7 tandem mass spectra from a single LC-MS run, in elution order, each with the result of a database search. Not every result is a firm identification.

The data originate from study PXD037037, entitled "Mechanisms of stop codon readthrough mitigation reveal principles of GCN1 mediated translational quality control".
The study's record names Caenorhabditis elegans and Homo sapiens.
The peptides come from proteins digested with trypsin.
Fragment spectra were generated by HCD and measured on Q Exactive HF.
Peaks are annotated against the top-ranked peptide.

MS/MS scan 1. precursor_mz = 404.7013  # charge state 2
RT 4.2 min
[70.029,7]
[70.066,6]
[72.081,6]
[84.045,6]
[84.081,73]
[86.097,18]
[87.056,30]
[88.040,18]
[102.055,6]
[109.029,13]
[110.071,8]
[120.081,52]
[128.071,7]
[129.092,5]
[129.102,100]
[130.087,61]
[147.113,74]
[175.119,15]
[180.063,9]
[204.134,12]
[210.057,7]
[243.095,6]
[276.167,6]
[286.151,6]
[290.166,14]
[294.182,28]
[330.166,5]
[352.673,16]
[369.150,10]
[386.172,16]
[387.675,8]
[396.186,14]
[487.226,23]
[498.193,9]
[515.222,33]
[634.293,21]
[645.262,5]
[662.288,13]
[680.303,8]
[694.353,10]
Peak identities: nothing assigned
Call: no reliable match

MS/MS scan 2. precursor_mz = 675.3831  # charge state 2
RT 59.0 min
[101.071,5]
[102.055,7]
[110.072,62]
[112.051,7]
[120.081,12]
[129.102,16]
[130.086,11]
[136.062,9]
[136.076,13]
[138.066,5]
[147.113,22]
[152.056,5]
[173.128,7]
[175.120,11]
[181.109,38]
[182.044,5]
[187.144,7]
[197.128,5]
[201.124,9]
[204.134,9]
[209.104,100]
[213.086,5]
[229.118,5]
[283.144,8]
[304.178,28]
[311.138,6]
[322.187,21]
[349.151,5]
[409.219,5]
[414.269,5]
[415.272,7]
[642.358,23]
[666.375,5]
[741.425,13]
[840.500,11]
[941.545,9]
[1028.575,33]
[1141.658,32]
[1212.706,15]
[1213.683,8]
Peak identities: nothing assigned
Call: no peptide assigned

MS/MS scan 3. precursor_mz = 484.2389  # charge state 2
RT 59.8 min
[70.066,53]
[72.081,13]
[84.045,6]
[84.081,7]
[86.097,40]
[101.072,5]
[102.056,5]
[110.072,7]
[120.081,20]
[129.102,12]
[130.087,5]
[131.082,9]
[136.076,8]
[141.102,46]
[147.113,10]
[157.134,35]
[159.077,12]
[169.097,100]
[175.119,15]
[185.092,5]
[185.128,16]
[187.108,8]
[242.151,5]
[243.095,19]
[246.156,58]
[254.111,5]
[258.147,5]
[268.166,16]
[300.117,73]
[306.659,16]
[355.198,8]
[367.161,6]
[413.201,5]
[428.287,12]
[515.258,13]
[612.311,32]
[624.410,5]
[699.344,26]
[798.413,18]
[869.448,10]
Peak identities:
| m/z | ion |
|---|---|
| 147.113 | y1 +K |
| 129.102 | y1-H2O |
| 130.087 | y1-NH3 |
| 187.108 | y2-NH3 |
| 258.147 | y3-NH3 |
| 84.045 | immonium E-H2O |
| 84.081 | immonium K-NH3 |
| 86.097 | immonium L/I |
| 102.056 | immonium E |
| 120.081 | immonium F |
Call: FDITSEAGK
Reliability: 30%

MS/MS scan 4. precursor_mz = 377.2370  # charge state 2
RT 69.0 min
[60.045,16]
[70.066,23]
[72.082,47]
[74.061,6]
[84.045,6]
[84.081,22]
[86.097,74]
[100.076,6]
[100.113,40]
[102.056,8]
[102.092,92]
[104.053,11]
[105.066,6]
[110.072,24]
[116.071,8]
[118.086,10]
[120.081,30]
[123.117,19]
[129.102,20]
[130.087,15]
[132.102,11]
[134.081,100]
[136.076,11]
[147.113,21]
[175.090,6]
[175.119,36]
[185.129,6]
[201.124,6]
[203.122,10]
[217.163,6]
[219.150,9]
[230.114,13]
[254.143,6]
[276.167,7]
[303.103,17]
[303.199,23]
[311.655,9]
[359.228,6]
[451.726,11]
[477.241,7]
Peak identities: nothing assigned
Call: no reliable match

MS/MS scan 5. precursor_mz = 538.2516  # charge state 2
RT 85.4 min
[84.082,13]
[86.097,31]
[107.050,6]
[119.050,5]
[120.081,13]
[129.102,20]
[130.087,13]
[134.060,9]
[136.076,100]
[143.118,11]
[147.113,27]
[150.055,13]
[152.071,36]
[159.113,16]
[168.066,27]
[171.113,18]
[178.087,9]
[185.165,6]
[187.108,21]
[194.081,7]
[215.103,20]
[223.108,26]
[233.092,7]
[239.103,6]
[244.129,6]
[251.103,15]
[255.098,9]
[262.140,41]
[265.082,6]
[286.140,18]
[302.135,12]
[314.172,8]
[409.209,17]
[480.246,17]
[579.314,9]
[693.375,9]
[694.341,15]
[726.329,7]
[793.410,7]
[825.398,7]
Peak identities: nothing assigned
Call: no confident match

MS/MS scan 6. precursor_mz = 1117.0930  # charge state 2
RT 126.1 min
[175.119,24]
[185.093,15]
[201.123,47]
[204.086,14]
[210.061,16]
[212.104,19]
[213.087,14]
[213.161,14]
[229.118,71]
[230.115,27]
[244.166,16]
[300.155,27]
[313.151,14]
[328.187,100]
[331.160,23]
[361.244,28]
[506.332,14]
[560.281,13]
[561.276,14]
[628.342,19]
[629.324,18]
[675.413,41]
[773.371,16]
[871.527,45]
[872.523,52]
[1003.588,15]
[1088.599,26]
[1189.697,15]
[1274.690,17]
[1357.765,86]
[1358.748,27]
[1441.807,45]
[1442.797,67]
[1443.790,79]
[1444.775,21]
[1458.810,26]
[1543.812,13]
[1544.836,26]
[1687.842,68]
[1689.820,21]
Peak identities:
| m/z | ion |
|---|---|
| 361.244 | y3 +TIK |
| 675.413 | y7 |
| 1003.588 | y11 |
| 1189.697 | y13 +SV |
| 300.155 | b3 +ADI |
Call: ADIVMTQTPSSVSAAVGGTVTIK
Reliability: 60%

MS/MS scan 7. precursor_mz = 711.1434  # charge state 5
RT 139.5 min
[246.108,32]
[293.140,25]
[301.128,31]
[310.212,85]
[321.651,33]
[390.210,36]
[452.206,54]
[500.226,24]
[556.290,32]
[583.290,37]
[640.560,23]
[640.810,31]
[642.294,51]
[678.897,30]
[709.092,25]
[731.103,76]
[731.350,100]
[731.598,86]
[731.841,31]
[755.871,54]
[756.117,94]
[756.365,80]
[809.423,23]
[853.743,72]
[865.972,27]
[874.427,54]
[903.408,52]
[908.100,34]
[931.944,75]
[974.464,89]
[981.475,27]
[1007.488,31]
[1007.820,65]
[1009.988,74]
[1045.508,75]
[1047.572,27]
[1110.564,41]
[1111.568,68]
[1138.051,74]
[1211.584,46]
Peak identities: nothing assigned
Call: unassigned